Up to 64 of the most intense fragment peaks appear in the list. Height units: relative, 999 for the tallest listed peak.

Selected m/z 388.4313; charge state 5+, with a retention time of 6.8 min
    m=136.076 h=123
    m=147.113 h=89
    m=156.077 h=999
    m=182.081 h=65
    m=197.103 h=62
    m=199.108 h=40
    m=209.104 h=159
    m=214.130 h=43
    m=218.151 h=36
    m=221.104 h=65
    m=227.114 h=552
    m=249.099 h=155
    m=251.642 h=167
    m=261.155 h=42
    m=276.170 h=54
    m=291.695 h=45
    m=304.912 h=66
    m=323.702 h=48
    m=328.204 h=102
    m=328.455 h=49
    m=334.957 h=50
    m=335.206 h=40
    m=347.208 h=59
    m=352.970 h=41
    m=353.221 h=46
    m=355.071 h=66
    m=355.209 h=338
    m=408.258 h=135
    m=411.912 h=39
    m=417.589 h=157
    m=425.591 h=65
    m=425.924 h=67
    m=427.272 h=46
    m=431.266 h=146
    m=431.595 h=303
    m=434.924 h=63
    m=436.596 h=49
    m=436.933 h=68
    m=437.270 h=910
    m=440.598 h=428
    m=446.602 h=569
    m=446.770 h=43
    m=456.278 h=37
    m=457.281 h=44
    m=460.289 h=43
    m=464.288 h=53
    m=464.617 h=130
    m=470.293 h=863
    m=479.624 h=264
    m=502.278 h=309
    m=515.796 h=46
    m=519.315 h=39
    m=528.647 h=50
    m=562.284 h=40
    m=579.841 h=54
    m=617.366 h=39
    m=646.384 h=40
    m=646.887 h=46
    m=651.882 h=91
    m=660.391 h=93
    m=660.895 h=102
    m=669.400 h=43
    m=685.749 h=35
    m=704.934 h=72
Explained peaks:
156.077	y1
197.103	b2-17
209.104	y2-18
214.130	b2
227.114	y2
251.642	y4(2+)
276.170	int(FK)
291.695	b5(2+)
347.208	int(FKA)
355.209	y3
417.589	b12(3+)
446.602	b13(3+)
460.289	b8-18(2+)
479.624	b14(3+)
502.278	y4
528.647	b15(3+)
617.366	b12-17(2+)
660.391	b13-18(2+)
660.895	b13-18(2+) isotope
669.400	b13(2+)
Suggested sequence: GRVIRAQRKGAGSVFKAH
Confidence: fairly high
Monoisotopic mass: 1937.1184 Da

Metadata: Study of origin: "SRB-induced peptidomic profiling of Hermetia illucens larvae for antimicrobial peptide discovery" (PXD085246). Source organism: Hermetia illucens. Whole larvae collected 24 h after injection were ground in liquid nitrogen and lysed in 8 M urea with protease inhibitor, sonicated and centrifuged; peptides were collected by ultrafiltration and analysed by EASY-nLC 1200 nanoLC-MS/MS on a Q Exactive HF-X. Conditions of this sample: material: whole larvae; time: fifth-instar larvae, 24 h after challenge; treatment: untreated control; extract: 8 M urea lysate, ultrafiltration filtrate (peptides). The peptides were not produced by a protease digestion step. Setup: Q Exactive HF-X, HCD.